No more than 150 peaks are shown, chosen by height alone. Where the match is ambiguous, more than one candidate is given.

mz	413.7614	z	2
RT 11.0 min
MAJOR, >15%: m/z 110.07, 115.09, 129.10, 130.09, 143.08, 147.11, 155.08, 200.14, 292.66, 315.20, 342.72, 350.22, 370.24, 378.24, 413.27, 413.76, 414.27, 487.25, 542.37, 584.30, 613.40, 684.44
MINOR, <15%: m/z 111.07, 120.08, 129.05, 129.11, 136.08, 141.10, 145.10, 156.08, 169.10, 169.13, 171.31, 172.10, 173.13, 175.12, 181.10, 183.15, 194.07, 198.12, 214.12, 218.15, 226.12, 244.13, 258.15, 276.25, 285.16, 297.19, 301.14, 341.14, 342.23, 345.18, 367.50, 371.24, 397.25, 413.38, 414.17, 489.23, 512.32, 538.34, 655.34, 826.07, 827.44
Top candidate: AAAAKVPAK (0.99)
Modifications: none | Calculated monoisotopic mass: 825.5072 Da | Explained intensity: 53% | From protein: Large ribosomal subunit protein eL14 (RPL14, P50914) | Species: Homo sapiens | Stretches of unproven order: K5-V6
Fragment annotation:
ion	m/z
a2	115.09
y1-H2O	129.10
y1-NH3	130.09
PA-CO internal	141.10
b2	143.08
y1	147.11
PA internal	169.10
b5-H2O++	198.12
y2-H2O	200.14
b3	214.12
y2	218.15
b4	285.16
y3-H2O	297.19
y3	315.20
y7++	342.72
AAKV internal	370.24
y8++	378.24
precursor++	413.76
b6	512.32
y5	542.37
y6	613.40
y7	684.44

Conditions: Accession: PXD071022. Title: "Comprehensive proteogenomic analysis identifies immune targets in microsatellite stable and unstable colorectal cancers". Sampled organism(s): Homo sapiens. Recorded for this sample: material: primary tumor tissue (colon); clinical group: colorectal adenocarcinoma; extract: HLA class I peptides (W6/32 immunoprecipitation). The experiment did not involve protease digestion of the sample. MS used: Orbitrap Ascend.